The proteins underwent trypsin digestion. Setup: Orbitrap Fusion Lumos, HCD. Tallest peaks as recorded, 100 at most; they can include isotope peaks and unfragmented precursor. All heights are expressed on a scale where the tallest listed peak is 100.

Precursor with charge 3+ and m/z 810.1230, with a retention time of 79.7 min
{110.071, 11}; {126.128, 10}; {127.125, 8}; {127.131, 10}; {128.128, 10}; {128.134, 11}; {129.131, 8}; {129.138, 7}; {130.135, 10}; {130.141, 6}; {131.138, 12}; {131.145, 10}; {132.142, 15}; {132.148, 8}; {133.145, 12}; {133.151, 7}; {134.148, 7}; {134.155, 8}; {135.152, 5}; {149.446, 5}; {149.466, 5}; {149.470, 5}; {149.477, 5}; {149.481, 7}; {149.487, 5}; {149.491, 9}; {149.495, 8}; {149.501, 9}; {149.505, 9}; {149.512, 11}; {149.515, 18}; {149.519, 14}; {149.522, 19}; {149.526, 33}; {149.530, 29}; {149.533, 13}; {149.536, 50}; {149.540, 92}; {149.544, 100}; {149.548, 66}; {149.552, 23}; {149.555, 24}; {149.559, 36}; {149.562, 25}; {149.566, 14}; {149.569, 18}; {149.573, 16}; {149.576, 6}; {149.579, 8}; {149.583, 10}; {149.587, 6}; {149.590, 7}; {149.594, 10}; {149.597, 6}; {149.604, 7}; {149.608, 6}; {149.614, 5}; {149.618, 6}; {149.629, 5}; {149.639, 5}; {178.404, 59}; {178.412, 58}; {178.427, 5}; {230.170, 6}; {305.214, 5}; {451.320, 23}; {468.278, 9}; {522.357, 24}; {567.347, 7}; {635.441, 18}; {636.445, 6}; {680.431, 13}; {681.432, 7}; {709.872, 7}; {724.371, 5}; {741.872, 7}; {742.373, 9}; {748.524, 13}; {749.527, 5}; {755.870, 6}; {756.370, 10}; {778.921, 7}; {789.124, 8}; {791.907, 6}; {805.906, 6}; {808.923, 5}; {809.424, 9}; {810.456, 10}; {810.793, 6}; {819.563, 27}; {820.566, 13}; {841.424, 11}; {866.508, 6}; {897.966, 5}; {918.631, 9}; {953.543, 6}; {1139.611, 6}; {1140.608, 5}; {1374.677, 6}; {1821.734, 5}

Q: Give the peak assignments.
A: {"451.320": "y1 +K[TMTpro]", "522.357": "y2 +A", "635.441": "y3 +L", "748.524": "y4 +L", "819.563": "y5 +A", "918.631": "y6 +V", "468.278": "b1 +[TMTpro]-Y", "567.347": "b2 +V", "680.431": "b3 +I", "866.508": "b4 +W", "953.543": "b5 +S", "1139.611": "b7 +AD", "755.870": "b10^2 +M[Oxidation]SH", "110.071": "immonium H", "305.214": "tag ion", "126.128": "reporter ion", "127.125": "reporter ion", "127.131": "reporter ion", "128.128": "reporter ion", "128.134": "reporter ion", "129.131": "reporter ion", "129.138": "reporter ion", "130.135": "reporter ion", "130.141": "reporter ion", "131.138": "reporter ion", "131.145": "reporter ion", "132.142": "reporter ion", "132.148": "reporter ion", "133.145": "reporter ion", "133.151": "reporter ion", "134.148": "reporter ion", "134.155": "reporter ion", "135.152": "reporter ion", "636.445": "y3 isotope", "681.432": "b3 isotope", "749.527": "y4 isotope", "756.370": "b10^2 isotope", "820.566": "y5 isotope", "1140.608": "b7 isotope"}

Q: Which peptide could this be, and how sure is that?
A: [TMTpro]-YVIWSADM[Oxidation]SHVALLAK[TMTpro] - very strong, 99%

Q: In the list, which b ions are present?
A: b1, b2, b3, b4, b5, b7 and b10.

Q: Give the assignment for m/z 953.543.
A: m/z 953.543 is assigned as b5, that is, the first 5 residues (YVIWS), charge 1+.